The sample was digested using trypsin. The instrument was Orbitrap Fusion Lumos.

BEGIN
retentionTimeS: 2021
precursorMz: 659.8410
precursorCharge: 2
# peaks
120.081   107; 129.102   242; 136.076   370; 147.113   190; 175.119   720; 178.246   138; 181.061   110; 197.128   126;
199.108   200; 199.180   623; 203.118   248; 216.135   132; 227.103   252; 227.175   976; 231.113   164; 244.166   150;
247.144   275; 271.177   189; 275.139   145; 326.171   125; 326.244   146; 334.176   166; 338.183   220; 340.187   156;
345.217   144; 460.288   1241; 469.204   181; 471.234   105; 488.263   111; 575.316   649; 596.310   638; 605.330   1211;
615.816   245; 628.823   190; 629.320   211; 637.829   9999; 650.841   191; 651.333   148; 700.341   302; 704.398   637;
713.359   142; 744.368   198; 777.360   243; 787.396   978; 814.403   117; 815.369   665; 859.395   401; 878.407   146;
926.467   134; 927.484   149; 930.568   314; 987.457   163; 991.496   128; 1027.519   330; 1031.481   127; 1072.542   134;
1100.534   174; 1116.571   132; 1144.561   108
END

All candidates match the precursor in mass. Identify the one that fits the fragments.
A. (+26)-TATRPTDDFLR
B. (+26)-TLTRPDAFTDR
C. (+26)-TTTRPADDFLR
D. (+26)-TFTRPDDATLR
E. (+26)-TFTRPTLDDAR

Answer: D

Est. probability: 85%
Matched peaks:
- y1+, 175.119
- y4+, 460.288
- y5+, 575.316
- y7+, 787.396
- y10++, 596.310
- b2+, 275.139
- b6+, 744.368
- b7+, 859.395
- b9+, 1031.481
- b10+, 1144.561
- y2-NH3+, 271.177
- y8-NH3+, 926.467
- y9-NH3+, 1027.519
- a2+, 247.144
- a10+, 1116.571
- precursor-H2O++, 650.841
- precursor-NH3++, 651.333
- immonium F, 120.081